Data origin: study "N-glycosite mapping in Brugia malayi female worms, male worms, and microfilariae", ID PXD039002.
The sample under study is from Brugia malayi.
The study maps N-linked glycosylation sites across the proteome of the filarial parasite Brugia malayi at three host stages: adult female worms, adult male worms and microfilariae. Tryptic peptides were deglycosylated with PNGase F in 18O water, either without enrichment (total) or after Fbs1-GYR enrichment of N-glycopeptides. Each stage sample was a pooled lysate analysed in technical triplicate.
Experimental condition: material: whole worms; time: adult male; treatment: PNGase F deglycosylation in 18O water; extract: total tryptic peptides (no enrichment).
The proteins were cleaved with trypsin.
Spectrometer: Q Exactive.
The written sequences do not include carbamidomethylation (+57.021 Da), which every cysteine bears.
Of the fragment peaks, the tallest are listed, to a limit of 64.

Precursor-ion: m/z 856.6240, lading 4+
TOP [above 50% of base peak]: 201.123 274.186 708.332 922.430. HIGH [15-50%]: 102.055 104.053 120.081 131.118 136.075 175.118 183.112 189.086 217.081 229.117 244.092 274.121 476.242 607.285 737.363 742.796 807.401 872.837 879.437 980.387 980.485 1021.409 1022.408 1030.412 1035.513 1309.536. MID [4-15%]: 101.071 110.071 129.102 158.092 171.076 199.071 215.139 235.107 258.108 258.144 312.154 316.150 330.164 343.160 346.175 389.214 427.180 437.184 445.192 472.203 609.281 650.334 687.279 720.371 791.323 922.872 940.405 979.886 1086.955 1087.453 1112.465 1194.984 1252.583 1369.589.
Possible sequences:
* DINEMKEHDEQDMEVDTISELDVTMSDVR (confidence 99%)
Modifications: none | Formula: C138H223N37O58S3 | Matched intensity: 71% | Measured neutral mass: 3422.467 Da | Residues the ladder does not order: D1-I2, M5-D9, E10-D12, M13-E14, V15-D16, S19-E20
Marked peaks: {"imm(Q)": 101.07, "imm(E)": 102.06, "imm(M)": 104.05, "imm(H)": 110.07, "y1-NH3": 158.09, "y1": 175.12, "int DT-CO": 189.09, "int DT-H2O": 199.07, "a2": 201.12, "int TI": 215.14, "int DT": 217.08, "b2": 229.12, "int NE": 244.09, "int EQ": 258.11, "int KE": 258.14, "y2": 274.19, "int DTI-H2O": 312.15, "int VDT": 316.15, "int DTI": 330.16, "b3": 343.16, "y3": 389.21, "int EVDT": 445.19, "b4": 472.20, "y4": 476.24, "y5": 607.29, "b17^3": 687.28, "y6": 708.33, "b12^2": 742.80, "y7": 807.40, "b14^2": 872.84, "y8": 922.43, "b16^2": 979.89, "b16^2 iso1": 980.39, "b17-H2O^2": 1021.41, "b17^2": 1030.41, "y9": 1035.51, "b18^2": 1086.96, "b18^2 iso1": 1087.45, "b9": 1112.47, "b20^2": 1194.98}
Likely co-fragmented peptide: LCYVALDFEQEM(ox)ATAASSSSLEK (3+, m/z 856.06): b2 274.12, b3 437.18, y6 650.33, b6 720.37, y7 737.36, y9 879.44, y10 980.49